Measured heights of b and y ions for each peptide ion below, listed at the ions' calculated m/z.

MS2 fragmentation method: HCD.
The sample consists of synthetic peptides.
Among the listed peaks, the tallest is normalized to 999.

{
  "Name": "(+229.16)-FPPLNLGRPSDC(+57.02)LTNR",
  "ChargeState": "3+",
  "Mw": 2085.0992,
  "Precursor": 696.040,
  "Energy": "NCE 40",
  "ms2": [[175.119, 699, "y1"], [289.162, 70, "y2"], [332.166, 20, "y5++"], [377.239, 999, "b1"], [390.210, 50, "y3"], [474.291, 130, "b2"], [481.722, 30, "y8++"], [503.294, 70, "y4"], [562.843, 90, "b8++"], [611.369, 30, "b9++"], [644.825, 20, "y11++"], [663.324, 699, "y5"], [684.428, 200, "b4"], [701.846, 70, "y12++"], [712.398, 250, "b11++"], [758.388, 50, "y13++"], [792.414, 130, "b12++"], [798.471, 180, "b5"], [806.915, 180, "y14++"], [855.441, 619, "y15++"], [956.501, 120, "b15++"], [962.436, 589, "y8"]]
}

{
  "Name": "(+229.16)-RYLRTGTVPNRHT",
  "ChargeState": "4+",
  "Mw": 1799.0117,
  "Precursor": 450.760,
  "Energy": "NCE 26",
  "ms2": [[120.066, 91, "y1"], [312.664, 568, "y5++"], [488.798, 45, "b6++"], [515.305, 91, "b11+++"], [527.268, 114, "y4"], [539.322, 999, "b7++"], [560.992, 272, "b12+++"], [588.856, 568, "b8++"], [624.321, 500, "y5"]]
}

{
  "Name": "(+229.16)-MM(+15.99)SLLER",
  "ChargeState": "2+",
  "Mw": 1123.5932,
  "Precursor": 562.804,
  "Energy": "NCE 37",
  "ms2": [[175.119, 999, "y1"], [304.162, 50, "y2"], [361.211, 160, "b1"], [417.246, 30, "y3"], [508.246, 10, "b2"], [595.278, 120, "b3"], [617.362, 130, "y5"], [708.362, 120, "b4"], [764.397, 20, "y6"], [821.446, 80, "b5"], [950.489, 50, "b6"]]
}

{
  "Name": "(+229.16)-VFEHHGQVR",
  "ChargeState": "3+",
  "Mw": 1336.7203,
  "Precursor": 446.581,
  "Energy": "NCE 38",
  "ms2": [[175.119, 240, "y1"], [274.187, 50, "y2"], [298.667, 490, "y5++"], [329.239, 380, "b1"], [367.196, 60, "y6++"], [371.708, 40, "b4++"], [402.246, 70, "y3"], [440.237, 30, "b5++"], [459.267, 999, "y4"], [468.748, 40, "b6++"], [476.307, 330, "b2"], [505.252, 30, "y8++"], [532.777, 30, "b7++"], [582.312, 10, "b8++"], [596.326, 390, "y5"], [605.350, 739, "b3"], [733.385, 50, "y6"], [742.409, 190, "b4"], [862.428, 20, "y7"], [1009.496, 20, "y8"]]
}